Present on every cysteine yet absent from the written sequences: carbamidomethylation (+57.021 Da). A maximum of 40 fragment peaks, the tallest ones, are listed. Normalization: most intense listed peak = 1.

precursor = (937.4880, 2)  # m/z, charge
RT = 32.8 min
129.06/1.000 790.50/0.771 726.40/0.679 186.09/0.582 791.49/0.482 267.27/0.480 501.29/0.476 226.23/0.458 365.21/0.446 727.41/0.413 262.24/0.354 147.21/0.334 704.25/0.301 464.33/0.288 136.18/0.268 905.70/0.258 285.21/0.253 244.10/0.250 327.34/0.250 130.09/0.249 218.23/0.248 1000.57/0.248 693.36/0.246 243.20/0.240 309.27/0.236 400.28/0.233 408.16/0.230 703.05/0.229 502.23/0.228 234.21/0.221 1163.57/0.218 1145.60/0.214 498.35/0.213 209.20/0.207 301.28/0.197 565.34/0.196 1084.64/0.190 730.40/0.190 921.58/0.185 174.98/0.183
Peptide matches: no peptide assigned
Observed mass: 1872.961 Da

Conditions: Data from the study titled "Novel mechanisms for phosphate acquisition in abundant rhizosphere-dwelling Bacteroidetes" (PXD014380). Species of origin: Flavobacterium sp. 316. Cultures in Minimal A medium (glucose) with 1.4 mM or 50 µM KH2PO4, harvested mid-exponential (~18 h); tryptic peptides, nanoLC reversed phase C18 (PepMap), Orbitrap Fusion, HCD with ion trap MS2, label-free quantification (MaxQuant). Conditions of this sample: strain: DSM2064 (UW101); treatment: phosphate replete; dose: 1.4 mM KH2PO4; medium: Minimal A medium with glucose. Proteins were subjected to digestion with trypsin. Analysis was carried out on Orbitrap Fusion ETD. Fragment masses are of low resolution, good to about 0.5 m/z.